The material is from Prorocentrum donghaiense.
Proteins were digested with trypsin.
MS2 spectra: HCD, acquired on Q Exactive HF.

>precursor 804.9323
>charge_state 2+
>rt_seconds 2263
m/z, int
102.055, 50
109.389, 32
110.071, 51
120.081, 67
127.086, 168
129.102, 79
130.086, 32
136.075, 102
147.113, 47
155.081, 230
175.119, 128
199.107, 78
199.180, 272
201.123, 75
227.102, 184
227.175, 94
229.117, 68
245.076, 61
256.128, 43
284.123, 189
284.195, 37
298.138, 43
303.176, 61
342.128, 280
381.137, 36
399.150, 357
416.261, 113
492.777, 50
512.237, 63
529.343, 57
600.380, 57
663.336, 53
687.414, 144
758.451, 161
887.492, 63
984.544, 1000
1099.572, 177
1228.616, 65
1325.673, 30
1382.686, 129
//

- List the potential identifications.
  ILGPEDPEASAILQR (confidence 99%)

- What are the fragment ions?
  984.544  y9
399.150  int(GPED)
342.128  int(PED)
199.180  a2
155.081  int(GP)
284.123  int(GPE)
227.102  int(PE)
1099.572  y10
127.086  int(GP-CO)
758.451  y7
687.414  y6
1382.686  y13
175.119  y1
416.261  y3
227.175  b2
199.107  int(PE-CO)
1228.616  y11
887.492  y8
303.176  y2
245.076  int(ED)
529.343  y4
600.380  y5
663.336  y12 2+
102.055  E immonium
492.777  y9 2+
298.138  int(PEA)
284.195  b3
1325.673  y12